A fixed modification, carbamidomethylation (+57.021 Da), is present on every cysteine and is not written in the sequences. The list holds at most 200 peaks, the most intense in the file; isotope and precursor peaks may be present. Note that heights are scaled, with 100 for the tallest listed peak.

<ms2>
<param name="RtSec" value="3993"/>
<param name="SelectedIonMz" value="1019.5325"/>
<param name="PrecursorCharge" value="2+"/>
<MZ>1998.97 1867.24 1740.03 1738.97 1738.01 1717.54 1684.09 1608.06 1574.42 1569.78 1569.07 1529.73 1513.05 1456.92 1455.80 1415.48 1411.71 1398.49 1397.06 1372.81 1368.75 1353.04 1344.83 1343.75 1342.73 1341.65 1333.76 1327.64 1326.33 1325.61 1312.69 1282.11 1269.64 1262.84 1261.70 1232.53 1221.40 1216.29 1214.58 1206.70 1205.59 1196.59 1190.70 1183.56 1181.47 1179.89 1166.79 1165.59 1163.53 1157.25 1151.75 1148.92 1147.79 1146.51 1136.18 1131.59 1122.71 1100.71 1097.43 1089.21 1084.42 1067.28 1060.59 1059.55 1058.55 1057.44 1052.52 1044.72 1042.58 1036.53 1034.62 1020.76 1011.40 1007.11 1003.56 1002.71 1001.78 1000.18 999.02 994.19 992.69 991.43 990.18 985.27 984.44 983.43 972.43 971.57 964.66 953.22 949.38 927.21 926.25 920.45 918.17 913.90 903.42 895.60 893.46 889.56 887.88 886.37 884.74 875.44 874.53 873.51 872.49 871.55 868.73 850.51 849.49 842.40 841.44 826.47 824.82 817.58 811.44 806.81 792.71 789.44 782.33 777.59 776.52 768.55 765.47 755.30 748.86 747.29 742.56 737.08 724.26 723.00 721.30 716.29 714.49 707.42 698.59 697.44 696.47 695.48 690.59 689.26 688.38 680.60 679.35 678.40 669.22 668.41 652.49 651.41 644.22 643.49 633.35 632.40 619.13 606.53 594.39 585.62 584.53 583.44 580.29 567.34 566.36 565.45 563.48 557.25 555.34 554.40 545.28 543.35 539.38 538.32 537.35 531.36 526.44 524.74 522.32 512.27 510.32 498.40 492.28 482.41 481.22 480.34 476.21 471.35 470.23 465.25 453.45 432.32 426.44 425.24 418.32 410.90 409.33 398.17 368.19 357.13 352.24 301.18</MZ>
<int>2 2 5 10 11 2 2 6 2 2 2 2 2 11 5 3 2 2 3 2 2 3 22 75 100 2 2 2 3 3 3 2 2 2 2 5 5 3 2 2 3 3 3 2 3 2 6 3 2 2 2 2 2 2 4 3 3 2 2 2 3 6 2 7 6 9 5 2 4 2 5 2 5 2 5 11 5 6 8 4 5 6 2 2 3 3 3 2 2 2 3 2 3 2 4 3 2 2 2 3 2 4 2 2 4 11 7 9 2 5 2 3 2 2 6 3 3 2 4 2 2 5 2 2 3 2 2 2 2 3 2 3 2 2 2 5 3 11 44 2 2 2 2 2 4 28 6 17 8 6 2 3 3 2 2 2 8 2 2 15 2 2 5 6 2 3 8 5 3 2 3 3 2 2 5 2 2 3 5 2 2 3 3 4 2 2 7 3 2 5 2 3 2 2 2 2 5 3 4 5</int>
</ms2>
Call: GIGELLIPENEPGSSIMPGK, probability 99%
Elemental formula: C89H148N22O30S; Share of listed intensity explained: 41%; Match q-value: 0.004; Taxon: Cutibacterium granulosum; Neutral mass: 2037.050 Da; Termini: one end was not made by the enzyme
Identified fragments:
  301.18 y3
  432.32 y4
  555.34 a6
  565.45 b6-H2O
  583.44 b6
  584.53 b6 M+1
  632.40 y6
  668.41 a7
  678.40 b7-H2O
  679.35 b7-H2O M+1
  696.47 b7
  697.44 b7 M+1
  765.47 a8
  776.52 y8
  873.51 y9
  874.53 y9 M+1
  1002.71 y10
  1003.56 y10 M+1
  1342.73 y13
  1343.75 y13 M+1
  1455.80 y14
  1738.01 b17
  1738.97 b17 M+1

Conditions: The origin of the sample is Cutibacterium granulosum DSM 20700. Proteolysis: trypsin. Instrument: Orbitrap Fusion Lumos, CID. Fragment tolerance: 0.5 m/z.